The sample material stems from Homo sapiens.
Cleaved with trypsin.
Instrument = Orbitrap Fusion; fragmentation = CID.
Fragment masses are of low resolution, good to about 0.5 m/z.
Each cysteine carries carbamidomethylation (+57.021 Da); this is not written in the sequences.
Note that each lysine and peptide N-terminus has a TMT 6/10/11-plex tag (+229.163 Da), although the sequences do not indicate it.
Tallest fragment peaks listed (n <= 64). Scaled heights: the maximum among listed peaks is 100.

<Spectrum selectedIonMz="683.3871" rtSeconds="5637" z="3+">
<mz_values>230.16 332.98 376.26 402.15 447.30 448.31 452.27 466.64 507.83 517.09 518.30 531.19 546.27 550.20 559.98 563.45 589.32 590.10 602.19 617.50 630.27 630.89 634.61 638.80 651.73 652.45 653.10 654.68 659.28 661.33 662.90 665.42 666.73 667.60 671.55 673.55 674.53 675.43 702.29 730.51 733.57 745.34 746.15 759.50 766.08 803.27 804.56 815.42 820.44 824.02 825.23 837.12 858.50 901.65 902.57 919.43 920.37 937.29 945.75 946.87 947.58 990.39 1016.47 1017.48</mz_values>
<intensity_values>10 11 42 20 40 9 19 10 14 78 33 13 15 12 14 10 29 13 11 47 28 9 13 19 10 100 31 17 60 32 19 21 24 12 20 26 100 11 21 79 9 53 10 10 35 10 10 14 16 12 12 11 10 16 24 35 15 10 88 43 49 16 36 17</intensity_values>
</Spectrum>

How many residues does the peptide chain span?
The peptide has 13 residues.

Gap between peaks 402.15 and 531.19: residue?
Taking the difference yields 129.04, in agreement with glutamate (E), residue mass 129.04.

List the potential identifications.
{"GDEVDGVDEVAKK": "high, 99%"}

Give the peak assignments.
376.26 y1 | 402.15 b2 | 517.09 y5 2+ | 531.19 b3 | 630.27 b4 | 652.45 y8 2+ | 733.57 y2 | 745.34 b5 | 746.15 b5 iso1 | 759.50 y10 2+ | 804.56 y3 | 824.02 y11 2+ | 837.12 b12 2+ | 1016.47 b8 | 1017.48 b8 iso1

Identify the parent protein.
Poly [ADP-ribose] polymerase 1 (PARP1, P09874), residues 210 to 222.

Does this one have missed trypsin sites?
1 in total, after K12.